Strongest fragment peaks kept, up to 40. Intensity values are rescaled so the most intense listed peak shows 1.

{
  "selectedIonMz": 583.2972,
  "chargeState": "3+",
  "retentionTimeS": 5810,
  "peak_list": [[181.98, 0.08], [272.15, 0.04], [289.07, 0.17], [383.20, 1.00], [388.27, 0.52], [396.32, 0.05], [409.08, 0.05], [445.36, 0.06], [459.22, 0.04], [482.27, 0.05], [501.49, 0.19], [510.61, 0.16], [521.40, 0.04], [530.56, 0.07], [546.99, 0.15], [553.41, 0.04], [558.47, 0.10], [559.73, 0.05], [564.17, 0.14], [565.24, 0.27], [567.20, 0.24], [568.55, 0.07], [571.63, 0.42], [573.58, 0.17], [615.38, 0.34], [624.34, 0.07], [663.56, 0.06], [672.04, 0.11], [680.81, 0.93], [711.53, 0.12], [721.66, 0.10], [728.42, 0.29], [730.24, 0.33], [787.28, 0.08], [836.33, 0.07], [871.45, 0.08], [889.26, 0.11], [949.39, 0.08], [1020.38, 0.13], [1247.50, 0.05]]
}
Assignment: SGLNSSAANSMLNLVNR, near certain, 99%
Precursor mass error: +0.9 ppm
Source protein: Major ampullate spidroin 3B variant 3 (MaSp3B3, A0A8X6WIM3)
Protein positions: 2728-2744
Order taken from the database: S1-S5, S6-S10
Fragment assignments:
y2+ +NR 289.07
y3+ +V 388.27
y4+ +L 501.49
y5+ +N 615.38
y6+ +L 728.42
b5+ 459.22
b10+ 889.26
b10++ 445.36
b11+ +M 1020.38
b11++ 510.61
b12++ +L 567.20
b13+ +N 1247.50
b13++ 624.34
b14++ +L 680.81
b15++ +V 730.24
b16++ +N 787.28
y2-NH3+ 272.15
y6-NH3+ 711.53
b10-H2O+ 871.45
b12-H2O++ 558.47
b14-H2O++ 672.04
b15-H2O++ 721.66

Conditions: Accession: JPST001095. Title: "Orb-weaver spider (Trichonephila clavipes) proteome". The sample was taken from Trichonephila clavipes. Recorded for this sample: material: dragline silk. The proteins underwent trypsin digestion. Data acquired on LTQ Orbitrap. MS2 resolution: low (0.5 m/z tolerance).